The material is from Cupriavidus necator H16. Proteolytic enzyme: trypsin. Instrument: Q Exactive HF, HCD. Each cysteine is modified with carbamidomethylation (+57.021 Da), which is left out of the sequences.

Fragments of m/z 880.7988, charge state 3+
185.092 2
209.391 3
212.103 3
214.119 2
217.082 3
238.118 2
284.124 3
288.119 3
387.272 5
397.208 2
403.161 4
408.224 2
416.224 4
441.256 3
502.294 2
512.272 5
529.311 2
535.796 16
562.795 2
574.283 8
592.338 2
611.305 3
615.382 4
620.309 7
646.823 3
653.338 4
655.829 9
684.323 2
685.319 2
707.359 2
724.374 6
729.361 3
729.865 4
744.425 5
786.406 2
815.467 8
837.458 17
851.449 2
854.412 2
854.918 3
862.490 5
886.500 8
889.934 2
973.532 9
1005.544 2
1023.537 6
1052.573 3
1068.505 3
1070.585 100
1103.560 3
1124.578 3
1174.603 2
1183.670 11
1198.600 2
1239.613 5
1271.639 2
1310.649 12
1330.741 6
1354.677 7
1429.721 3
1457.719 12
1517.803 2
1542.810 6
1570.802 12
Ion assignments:
- y3 +VLR, 387.272
- y4 +D, 502.294
- y5 +L, 615.382
- y6 +E, 744.425
- y7 +A, 815.467
- y8 +A, 886.500
- y9 +S, 973.532
- y10 +P, 1070.585
- y10²⁺, 535.796
- y11 +L, 1183.670
- y11²⁺, 592.338
- y12 +F, 1330.741
- b4, 441.256
- b6 +PD, 653.338
- b7 +A, 724.374
- b8 +L, 837.458
- b9 +W, 1023.537
- b9²⁺, 512.272
- b10 +T, 1124.578
- b10²⁺, 562.795
- b11 +D, 1239.613
- b11²⁺, 620.309
- b12 +A, 1310.649
- b12²⁺, 655.829
- b13 +F, 1457.719
- b13²⁺, 729.361
- b14 +L, 1570.802
- y10-H2O, 1052.573
- b11-H2O²⁺, 611.305
- b12-H2O²⁺, 646.823
- a13, 1429.721
- a14, 1542.810
- int(PS), 185.092
- int(NP), 212.103
- int(TD), 217.082
- int(PDA), 284.124
- int(TDA), 288.119
- int(PDAL), 397.208
- int(WTD), 403.161
- b13²⁺ iso1, 729.865
Top hit: GRINPDALWTDAFLPSAAELDVLR
Est. probability: 0.99
Modifications: none; Chemical formula: C119H186N32O36; Calculated monoisotopic mass: 2639.3708 Da; Bonds covered: 17 of 23; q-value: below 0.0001